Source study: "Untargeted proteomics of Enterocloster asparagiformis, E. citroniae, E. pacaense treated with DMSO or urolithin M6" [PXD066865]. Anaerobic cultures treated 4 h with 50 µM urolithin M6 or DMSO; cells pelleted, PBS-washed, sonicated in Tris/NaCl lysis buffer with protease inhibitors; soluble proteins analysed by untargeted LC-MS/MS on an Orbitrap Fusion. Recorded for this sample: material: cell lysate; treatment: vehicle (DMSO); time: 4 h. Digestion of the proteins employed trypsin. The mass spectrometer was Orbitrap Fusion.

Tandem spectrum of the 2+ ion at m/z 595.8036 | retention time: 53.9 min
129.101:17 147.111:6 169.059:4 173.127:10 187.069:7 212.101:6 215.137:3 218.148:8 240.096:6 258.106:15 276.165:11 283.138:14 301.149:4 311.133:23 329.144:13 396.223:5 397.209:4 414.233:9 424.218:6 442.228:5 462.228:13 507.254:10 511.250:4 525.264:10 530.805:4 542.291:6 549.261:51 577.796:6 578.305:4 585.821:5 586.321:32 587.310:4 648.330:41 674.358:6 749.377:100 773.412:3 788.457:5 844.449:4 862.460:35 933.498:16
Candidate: EGAALTVSGETR
Estimated probability: 99%
Modified residues: none; Molecular formula: C48H83N15O20; Intensity explained: 70%; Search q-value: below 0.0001; Source protein: Putative ATP synthase, subunit E (CLOSTASPAR_06222, C0DAB9); Protein positions: 149-160; Protein's organism: [Clostridium] asparagiforme; Measured neutral mass: 1189.593 Da
Matched peaks:
129.101 17 none
147.111 6 none
169.059 4 b2-H2O
173.127 10 none
187.069 7 b2
212.101 6 none
215.137 3 int LT
218.148 8 none
240.096 6 b3-H2O
258.106 15 b3
276.165 11 y2
283.138 14 none
301.149 4 a4
311.133 23 b4-H2O
329.144 13 b4
396.223 5 none
397.209 4 none
414.233 9 a5
424.218 6 b5-H2O
442.228 5 b5
462.228 13 y4
507.254 10 none
511.250 4 none
525.264 10 b6-H2O
530.805 4 none
542.291 6 none
549.261 51 y5
577.796 6 none
578.305 4 none
585.821 5 none
586.321 32 none
587.310 4 none
648.330 41 y6
674.358 6 none
749.377 100 y7
773.412 3 none
788.457 5 none
844.449 4 y8-H2O
862.460 35 y8
933.498 16 y9